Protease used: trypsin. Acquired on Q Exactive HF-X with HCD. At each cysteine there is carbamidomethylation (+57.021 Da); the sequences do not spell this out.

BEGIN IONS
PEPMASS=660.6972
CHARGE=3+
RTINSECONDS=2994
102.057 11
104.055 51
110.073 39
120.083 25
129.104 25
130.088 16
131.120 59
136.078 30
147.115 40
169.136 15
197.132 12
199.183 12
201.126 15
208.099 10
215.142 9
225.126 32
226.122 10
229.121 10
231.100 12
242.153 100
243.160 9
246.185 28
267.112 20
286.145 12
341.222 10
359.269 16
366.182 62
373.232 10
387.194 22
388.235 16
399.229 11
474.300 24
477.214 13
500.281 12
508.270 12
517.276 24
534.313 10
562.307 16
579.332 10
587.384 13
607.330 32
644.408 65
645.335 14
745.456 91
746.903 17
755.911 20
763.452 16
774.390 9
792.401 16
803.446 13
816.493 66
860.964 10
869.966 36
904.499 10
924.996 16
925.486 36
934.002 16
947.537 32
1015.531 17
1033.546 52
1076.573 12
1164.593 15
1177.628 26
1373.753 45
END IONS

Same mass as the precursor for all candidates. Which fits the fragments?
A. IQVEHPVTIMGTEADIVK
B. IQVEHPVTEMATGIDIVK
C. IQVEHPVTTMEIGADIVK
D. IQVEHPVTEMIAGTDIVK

Option: B; peptide: IQVEHPVTEMATGIDIVK. The b and y ion matches total 15 for A, 24 for B, 15 for C and 20 for D.

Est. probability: 0.99
Peak labels:
Imm-E	102.06
Imm-M	104.06
Imm-H	110.07
y1-H2O+	129.10
y1-NH3+	130.09
y1+	147.12
internal PV-CO	169.14
internal PV	197.13
internal VT	201.13
b2-NH3+	225.13
internal VE	229.12
internal TE	231.10
b2+	242.15
y2+	246.19
internal EH	267.11
internal GID	286.15
b3+	341.22
y3+	359.27
internal VEH	366.18
y7++	373.23
internal TGID	387.19
internal GIDI	399.23
y4+	474.30
b9-H2O++	508.27
b9++	517.28
a5+	579.33
y5+	587.38
b5+	607.33
y6+	644.41
y7+	745.46
y14-H2O++	746.90
y14++	755.91
b7+	803.45
y8+	816.49
y16-H2O++	860.96
y16++	869.97
b8+	904.50
y17-H2O++	925.00
y17-NH3++	925.49
y17++	934.00
y9+	947.54
b9-H2O+	1015.53
b9+	1033.55
y10+	1076.57
b10+	1164.59
y11+	1177.63
y13+	1373.75